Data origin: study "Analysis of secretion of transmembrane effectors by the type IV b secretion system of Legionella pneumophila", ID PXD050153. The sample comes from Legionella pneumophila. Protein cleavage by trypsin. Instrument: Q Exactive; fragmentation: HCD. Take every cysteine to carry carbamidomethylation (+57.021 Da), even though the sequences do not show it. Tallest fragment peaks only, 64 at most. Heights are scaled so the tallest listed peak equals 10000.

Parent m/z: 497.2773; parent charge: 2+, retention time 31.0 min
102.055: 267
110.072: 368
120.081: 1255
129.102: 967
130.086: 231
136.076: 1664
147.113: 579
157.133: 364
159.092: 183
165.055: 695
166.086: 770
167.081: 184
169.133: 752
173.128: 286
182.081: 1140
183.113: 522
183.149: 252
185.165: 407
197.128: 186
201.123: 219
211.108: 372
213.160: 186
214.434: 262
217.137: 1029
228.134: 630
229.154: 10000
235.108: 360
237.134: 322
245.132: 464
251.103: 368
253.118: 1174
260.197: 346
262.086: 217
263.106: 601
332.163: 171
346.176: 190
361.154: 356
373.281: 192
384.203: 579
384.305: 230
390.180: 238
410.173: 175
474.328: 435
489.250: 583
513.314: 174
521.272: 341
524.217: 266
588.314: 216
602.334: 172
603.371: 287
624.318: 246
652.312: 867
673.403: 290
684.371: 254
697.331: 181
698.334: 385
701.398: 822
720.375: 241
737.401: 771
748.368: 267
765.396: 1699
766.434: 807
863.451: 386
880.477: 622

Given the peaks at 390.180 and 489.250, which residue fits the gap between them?
gap=99.070; residue=valine (V); residue mass=99.068

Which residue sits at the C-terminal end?
L/I, that is, leucine or isoleucine.

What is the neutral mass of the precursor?
Take the m/z, subtract 1.00728, multiply what remains by 2, and you get 992.540 Da.

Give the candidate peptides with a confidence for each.
KNM[Oxidation]VYIPL, probability 0.95

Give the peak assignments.
136.076 -> imm(Y); 229.154 -> y2; 361.154 -> int(NM[Oxidation]V); 390.180 -> b3; 410.173 -> int(M[Oxidation]VY); 489.250 -> b4; 524.217 -> int(NM[Oxidation]VY); 588.314 -> b5-CH4SO; 624.318 -> a5; 652.312 -> b5; 701.398 -> b6-CH4SO; 737.401 -> a6; 748.368 -> b6-NH3; 765.396 -> b6

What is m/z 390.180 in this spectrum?
At m/z 390.180 the ion is b3, which denotes the first 3 residues (KNM), charge 1+.

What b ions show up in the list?
b3, b4, b5 and b6.

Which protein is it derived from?
Small ribosomal subunit protein uS5 (rpsE, Q5ZYM6), residues 70 to 77.

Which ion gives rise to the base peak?
The ion at m/z 229.154 is y2, corresponding to the last 2 residues (PL), charge 1+.